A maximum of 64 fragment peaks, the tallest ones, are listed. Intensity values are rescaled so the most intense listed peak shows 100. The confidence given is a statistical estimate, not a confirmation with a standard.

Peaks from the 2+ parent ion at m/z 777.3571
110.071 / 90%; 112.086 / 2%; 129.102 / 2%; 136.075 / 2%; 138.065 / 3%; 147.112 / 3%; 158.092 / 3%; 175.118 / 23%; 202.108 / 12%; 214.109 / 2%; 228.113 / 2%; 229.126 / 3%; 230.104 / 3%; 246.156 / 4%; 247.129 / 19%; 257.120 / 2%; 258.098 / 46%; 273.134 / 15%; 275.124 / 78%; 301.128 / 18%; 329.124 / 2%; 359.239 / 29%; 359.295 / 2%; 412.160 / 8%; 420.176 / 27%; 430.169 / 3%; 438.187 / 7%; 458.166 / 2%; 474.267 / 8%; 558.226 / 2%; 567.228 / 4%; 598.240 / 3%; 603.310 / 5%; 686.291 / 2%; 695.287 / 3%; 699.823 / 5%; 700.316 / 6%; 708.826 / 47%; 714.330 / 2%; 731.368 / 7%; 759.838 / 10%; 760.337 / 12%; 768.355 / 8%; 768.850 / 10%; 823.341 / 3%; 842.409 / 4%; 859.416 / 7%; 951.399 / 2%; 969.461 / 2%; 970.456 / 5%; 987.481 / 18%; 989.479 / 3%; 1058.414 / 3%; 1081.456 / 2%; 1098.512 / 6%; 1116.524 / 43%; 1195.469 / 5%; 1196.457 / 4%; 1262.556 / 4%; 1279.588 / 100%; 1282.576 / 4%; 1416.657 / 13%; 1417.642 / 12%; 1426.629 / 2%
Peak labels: y(1) = 175.118; y(2) = 246.156; y(3) = 359.239; y(4) = 474.267; y(5) = 603.310; y(6) = 731.368; y(7) = 859.416; y(8) = 987.481; y(9) = 1116.524; y(10) = 1279.588; y(11) = 1416.657; y(11) 2+ = 708.826; b(2) = 275.124; b(3) = 438.187; b(4) = 567.228; b(5) = 695.287; b(6) = 823.341; b(7) = 951.399; b(9) = 1195.469; b(9) 2+ = 598.240; y(1)-NH3 = 158.092; y(2)-NH3 = 229.126; y(6)-NH3 = 714.330; y(8)-H2O = 969.461; y(8)-NH3 = 970.456; y(9)-H2O = 1098.512; y(10)-NH3 = 1262.556; y(11)-H2O 2+ = 699.823; y(11)-NH3 2+ = 700.316; b(3)-H2O = 420.176; a(2) = 247.129; parent-H2O 2+ = 768.355; parent-NH3 2+ = 768.850; int. HY-CO = 273.134; int. HY = 301.128; int. HYE-H2O = 412.160; int. HYE = 430.169; int. HYEQ = 558.226; imm. H = 110.071; imm. R-NH3 = 112.086; imm. Y = 136.075
Best candidate: HHYEQQQEDLAR, high
Mods: none
Error: -1.4 ppm
Share of listed intensity explained: 82%
Neutral mass: 1552.700 Da
Residues the ladder does not order: none

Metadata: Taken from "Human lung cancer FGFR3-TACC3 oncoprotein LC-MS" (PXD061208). Species sampled: Homo sapiens. Sample details: strain: A549; material: cell lysate immunoprecipitate; genotype: FGFR3 overexpression; extract: anti-FLAG immunoprecipitation. The protease used was trypsin. Setup: Orbitrap Exploris 480, HCD.